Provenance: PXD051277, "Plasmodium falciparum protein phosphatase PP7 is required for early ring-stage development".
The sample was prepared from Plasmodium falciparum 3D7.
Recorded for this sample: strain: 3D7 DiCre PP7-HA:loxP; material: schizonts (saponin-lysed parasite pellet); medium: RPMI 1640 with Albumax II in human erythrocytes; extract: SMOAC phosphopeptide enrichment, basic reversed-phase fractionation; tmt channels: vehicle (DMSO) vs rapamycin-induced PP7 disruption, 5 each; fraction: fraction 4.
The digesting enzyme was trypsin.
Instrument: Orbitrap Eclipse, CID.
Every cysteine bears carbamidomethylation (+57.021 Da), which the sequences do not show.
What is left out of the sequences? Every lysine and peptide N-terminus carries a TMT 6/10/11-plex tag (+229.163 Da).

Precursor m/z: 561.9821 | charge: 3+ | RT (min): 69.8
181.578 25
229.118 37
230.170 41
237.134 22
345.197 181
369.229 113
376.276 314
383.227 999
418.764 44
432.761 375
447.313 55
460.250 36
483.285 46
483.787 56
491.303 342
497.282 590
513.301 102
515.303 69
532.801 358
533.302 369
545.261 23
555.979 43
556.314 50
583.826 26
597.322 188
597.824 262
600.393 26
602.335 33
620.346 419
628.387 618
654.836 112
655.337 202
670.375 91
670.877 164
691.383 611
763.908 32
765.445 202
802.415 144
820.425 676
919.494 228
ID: N[+0.9840]GILHVEAEDK, confident
Modifications: deamidation on N1; Calculated mass: 1682.9245 Da; Precursor error: -0.0 ppm; Explained intensity: 89%; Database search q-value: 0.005; Measured neutral mass: 1682.924 Da
Matched peaks: 229.118 -> int. VE; 230.170 -> intact tag; 237.134 -> int. HV; 345.197 -> b1; 376.276 -> y1; 383.227 -> b5++; 432.761 -> b6++; 460.250 -> y6++; 491.303 -> y2; 497.282 -> b7++; 515.303 -> b3; 532.801 -> b8++; 533.302 -> b8++ iso1; 555.979 -> parent-H2O+++; 556.314 -> parent-H2O+++ iso1; 597.322 -> b9++; 597.824 -> b9++ iso1; 600.393 -> a4; 602.335 -> y3-H2O; 620.346 -> y3; 628.387 -> b4; 654.836 -> b10++; 670.375 -> y10++; 691.383 -> y4; 765.445 -> b5; 802.415 -> y5-H2O; 820.425 -> y5; 919.494 -> y6